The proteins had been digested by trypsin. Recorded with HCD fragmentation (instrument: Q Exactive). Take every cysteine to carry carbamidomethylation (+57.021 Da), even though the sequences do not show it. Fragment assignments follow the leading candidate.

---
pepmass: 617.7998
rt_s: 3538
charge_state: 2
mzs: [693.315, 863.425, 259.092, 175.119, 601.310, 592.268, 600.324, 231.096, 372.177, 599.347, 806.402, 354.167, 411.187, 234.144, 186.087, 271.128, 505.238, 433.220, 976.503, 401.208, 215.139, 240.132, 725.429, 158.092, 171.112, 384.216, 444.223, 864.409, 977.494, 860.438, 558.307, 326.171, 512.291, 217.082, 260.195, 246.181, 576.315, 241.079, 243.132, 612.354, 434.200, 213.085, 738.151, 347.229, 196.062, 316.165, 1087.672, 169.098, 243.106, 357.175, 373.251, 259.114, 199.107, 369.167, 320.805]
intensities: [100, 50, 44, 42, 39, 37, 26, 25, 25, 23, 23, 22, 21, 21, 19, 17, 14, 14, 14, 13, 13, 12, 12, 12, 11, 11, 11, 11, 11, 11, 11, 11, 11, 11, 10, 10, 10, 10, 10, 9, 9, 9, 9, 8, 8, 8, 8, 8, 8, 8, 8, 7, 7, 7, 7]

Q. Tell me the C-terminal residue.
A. Aspartate (D)

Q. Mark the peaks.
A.
* 434.200 = y4+
* 505.238 = y5+ +A
* 592.268 = y6+ +S
* 693.315 = y7+ +T
* 806.402 = y8+ +I
* 863.425 = y9+ +G
* 976.503 = y10+ +L
* 259.092 = b2+ +EE
* 372.177 = b3+ +L
* 241.079 = b2-H2O+
* 354.167 = b3-H2O+
* 411.187 = b4-H2O+
* 231.096 = a2+
* 171.112 = internal LG
* 215.139 = internal IT
* 243.132 = internal EL

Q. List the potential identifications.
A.
1) EELGITSAGSRD [almost certain]

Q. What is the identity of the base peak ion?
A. At m/z 693.315 the ion is y7+, which denotes the last 7 residues (TSAGSRD), charge 1+.